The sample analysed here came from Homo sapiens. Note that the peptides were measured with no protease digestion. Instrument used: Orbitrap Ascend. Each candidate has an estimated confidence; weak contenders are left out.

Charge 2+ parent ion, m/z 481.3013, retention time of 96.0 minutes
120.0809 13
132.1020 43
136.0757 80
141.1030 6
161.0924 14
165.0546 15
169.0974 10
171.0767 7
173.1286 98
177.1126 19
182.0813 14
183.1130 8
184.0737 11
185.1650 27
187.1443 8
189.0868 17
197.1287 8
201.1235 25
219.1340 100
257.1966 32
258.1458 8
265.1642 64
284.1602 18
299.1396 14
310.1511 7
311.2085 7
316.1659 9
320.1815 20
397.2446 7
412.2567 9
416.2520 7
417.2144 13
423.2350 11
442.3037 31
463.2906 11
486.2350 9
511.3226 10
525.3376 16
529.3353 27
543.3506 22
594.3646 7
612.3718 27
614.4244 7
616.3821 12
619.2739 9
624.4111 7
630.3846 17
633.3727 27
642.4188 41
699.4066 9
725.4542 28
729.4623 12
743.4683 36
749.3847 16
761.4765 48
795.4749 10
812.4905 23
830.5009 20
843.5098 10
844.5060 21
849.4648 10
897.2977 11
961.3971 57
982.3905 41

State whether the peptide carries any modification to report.
The answer is no.

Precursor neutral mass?
Taking the proton mass 1.00728 off the m/z and then multiplying by 2 gives 960.588 Da.

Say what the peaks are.
* 132.1020 = y1
* 219.1340 = y2
* 320.1815 = y3
* 761.4765 = y7
* 201.1235 = b2
* 416.2520 = b4
* 529.3353 = b5
* 642.4188 = b6
* 743.4683 = b7
* 830.5009 = b8
* 183.1130 = b2-H2O
* 311.2085 = b3-H2O
* 511.3226 = b5-H2O
* 624.4111 = b6-H2O
* 725.4542 = b7-H2O
* 812.4905 = b8-H2O
* 173.1286 = a2
* 614.4244 = a6
* 161.0924 = internal TS-CO
* 171.0767 = internal TS-H2O
* 189.0868 = internal TS
* 442.3037 = internal IKSL

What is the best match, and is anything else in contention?
SIKSLITSI - 0.99

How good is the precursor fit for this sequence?
m/z (calc) = 481.3001; error = +2.6 ppm.

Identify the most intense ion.
The peak at m/z 219.1340 is y2: the last 2 residues (SI), charge 1+.

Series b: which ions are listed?
b2, b4, b5, b6, b7 and b8.